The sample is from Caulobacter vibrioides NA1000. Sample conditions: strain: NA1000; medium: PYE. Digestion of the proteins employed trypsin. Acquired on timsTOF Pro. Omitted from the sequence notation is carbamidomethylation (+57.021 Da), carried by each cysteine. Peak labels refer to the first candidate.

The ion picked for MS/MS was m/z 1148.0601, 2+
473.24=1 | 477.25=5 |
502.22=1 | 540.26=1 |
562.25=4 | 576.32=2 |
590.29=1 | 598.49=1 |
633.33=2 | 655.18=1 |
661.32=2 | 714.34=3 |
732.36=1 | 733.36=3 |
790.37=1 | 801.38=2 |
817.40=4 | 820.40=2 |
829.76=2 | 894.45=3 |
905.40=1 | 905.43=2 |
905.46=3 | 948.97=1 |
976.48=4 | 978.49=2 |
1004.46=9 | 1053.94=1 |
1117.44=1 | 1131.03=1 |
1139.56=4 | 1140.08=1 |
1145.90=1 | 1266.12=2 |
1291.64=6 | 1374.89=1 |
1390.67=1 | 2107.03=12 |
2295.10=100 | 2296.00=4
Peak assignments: 473.24 int(PEFV); 477.25 y4; 562.25 b5; 576.32 y5; 633.33 y6; 661.32 b6; 714.34 b7-H2O; 732.36 b7; 801.38 b8-H2O; 905.46 y9; 976.48 y10; 1004.46 b10; 1139.56 prec-NH3^2; 1291.64 y13; 1390.67 b14; 2107.03 y21; 2295.10 prec
Candidate sequences:
1. TSPEFVASGQPFAAQGSGVAMQK (very likely)
Modified residues: none | Molecular formula: C100H155N27O33S | Mass error: +2.4 ppm | Matched intensity: 80% | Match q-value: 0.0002 | Protein's organism: Caulobacter vibrioides | Measured neutral mass: 2294.106 Da | Order taken from the database: T1-S2, P3-F5, S8-Q10, P11-A13, Q15-S17, A20-K23